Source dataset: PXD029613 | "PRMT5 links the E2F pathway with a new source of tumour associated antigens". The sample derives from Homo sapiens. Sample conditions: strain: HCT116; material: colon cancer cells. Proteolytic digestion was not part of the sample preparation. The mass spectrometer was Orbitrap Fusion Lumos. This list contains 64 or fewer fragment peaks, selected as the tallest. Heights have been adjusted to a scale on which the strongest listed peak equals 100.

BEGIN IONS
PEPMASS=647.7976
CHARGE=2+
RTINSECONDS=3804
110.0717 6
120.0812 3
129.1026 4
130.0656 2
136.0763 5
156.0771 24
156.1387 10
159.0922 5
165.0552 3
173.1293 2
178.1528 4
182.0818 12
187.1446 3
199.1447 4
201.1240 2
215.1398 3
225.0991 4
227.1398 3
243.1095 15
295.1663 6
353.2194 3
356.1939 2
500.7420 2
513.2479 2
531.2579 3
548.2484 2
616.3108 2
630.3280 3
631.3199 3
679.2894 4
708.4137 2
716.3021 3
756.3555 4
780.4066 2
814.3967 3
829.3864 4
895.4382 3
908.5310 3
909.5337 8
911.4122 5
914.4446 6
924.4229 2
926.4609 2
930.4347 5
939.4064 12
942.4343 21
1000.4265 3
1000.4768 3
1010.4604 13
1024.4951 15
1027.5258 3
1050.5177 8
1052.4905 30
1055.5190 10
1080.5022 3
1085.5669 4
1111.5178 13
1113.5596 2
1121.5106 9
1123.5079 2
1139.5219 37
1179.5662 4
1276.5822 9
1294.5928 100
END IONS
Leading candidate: DEFRMPYLSH (99%)
Chemical formula: C58H83N15O17S; Precursor error: -0.4 ppm; Share of listed intensity explained: 58%; Protein match: Double-stranded RNA-binding protein Staufen homolog 1 (STAU1, O95793); Position in protein: 401-410; Observed mass: 1293.581 Da; Order taken from the database: F3-R4, P6-Y7
Peak labels:
parent	1294.5928
b9	1139.5219
b8	1052.4905
y1	156.0771
y2	243.1095
a8	1024.4951
b7	939.4064
b9-H2O	1121.5106
y8	1050.5177
imm(H)	110.0717
imm(Y)	136.0763
a7	911.4122
b5	679.2894
y2-H2O	225.0991
y9	1179.5662
imm(F)	120.0812
y5	616.3108
b4	548.2484
y3	356.1939